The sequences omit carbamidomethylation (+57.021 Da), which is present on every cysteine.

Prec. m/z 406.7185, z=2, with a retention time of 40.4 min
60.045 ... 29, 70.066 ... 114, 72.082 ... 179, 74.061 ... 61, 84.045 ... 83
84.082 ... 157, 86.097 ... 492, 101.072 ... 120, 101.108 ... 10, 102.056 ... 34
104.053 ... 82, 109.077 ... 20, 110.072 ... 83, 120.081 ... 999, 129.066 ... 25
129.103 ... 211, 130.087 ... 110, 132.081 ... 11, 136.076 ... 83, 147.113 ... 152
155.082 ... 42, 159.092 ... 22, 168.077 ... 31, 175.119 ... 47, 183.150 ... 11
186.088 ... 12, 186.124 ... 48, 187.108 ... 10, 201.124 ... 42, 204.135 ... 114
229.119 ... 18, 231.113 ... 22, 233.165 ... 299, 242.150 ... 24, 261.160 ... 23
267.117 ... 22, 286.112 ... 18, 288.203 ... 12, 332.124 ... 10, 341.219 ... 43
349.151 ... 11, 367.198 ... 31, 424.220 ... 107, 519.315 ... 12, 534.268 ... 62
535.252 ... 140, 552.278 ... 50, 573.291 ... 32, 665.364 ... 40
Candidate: FLQGYGK (99%)
PTMs: none; Formula: C39H57N9O10; Precursor error: -0.5 ppm; Matched intensity: 75%; Bond coverage: 6 of 6; Order not shown by the fragments: none
Marked peaks:
60.045 ... 29 ?, 70.066 ... 114 ?, 72.082 ... 179 ?, 74.061 ... 61 ?, 84.045 ... 83 imm Q-NH3
84.082 ... 157 imm K-NH3, 86.097 ... 492 imm L/I, 101.072 ... 120 imm Q, 101.108 ... 10 imm K, 102.056 ... 34 ?
104.053 ... 82 ?, 109.077 ... 20 ?, 110.072 ... 83 ?, 120.081 ... 999 imm F, 129.066 ... 25 ?
129.103 ... 211 y1-H2O, 130.087 ... 110 y1-NH3, 132.081 ... 11 ?, 136.076 ... 83 imm Y, 147.113 ... 152 y1
155.082 ... 42 ?, 159.092 ... 22 ?, 168.077 ... 31 ?, 175.119 ... 47 ?, 183.150 ... 11 ?
186.088 ... 12 int(QG), 186.124 ... 48 y2-H2O, 187.108 ... 10 y2-NH3, 201.124 ... 42 ?, 204.135 ... 114 y2
229.119 ... 18 ?, 231.113 ... 22 ?, 233.165 ... 299 a2, 242.150 ... 24 int(LQ), 261.160 ... 23 b2
267.117 ... 22 ?, 286.112 ... 18 ?, 288.203 ... 12 ?, 332.124 ... 10 ?, 341.219 ... 43 ?
349.151 ... 11 int(QGY), 367.198 ... 31 y3, 424.220 ... 107 y4, 519.315 ... 12 ?, 534.268 ... 62 ?
535.252 ... 140 y5-NH3, 552.278 ... 50 y5, 573.291 ... 32 ?, 665.364 ... 40 y6

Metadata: Protease used: trypsin. Acquisition instrument: Q Exactive.